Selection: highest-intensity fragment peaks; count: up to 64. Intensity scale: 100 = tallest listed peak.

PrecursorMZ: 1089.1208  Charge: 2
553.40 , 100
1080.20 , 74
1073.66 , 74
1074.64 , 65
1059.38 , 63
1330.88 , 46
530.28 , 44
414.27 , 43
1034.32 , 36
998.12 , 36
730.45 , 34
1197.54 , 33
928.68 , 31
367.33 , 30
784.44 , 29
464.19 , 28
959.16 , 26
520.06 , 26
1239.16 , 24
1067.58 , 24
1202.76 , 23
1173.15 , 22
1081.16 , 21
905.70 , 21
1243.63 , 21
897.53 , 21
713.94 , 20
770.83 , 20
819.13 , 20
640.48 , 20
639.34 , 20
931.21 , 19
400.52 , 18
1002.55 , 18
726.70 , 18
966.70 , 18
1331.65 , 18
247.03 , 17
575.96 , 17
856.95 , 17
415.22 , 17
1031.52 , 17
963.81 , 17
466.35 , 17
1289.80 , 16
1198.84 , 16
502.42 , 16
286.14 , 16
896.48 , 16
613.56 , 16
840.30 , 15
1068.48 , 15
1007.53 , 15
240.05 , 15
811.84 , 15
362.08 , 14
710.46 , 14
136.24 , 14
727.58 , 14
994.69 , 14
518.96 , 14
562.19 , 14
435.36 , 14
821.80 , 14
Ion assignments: 553.40 y5; 905.70 y9; 1073.66 y11; 1202.76 y12; 1330.88 y14; 435.36 b4; 530.28 b5-18; 730.45 b7-18; 1080.20 precursor-18^2+; 136.24 imm Y
Putative peptide: LAYSLVTVGAEPAPALAPPLAR
Estimated confidence: 0.90
Runners-up: -
Chemical formula: C101H165N25O28; Theoretical neutral mass: 2176.2256 Da; Precursor error: +0.7 ppm; Intensity explained: 27%; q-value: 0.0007; Stretches of unproven order: L1-S4, L5-V8, G9-A10, P12-A13, P14-A17, P18-R22

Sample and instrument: The sample material stems from Methylorubrum extorquens PA1. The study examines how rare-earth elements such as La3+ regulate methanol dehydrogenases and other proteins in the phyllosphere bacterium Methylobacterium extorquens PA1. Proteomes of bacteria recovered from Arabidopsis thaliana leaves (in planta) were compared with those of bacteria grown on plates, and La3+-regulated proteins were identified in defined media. Recorded for this sample: strain: PA1; material: bacterial cells; setting: in planta (Arabidopsis thaliana phyllosphere). Cleaved with trypsin. Instrument = Orbitrap Fusion; fragmentation = HCD. Fragments were measured at unit resolution, so match them within 0.5 m/z.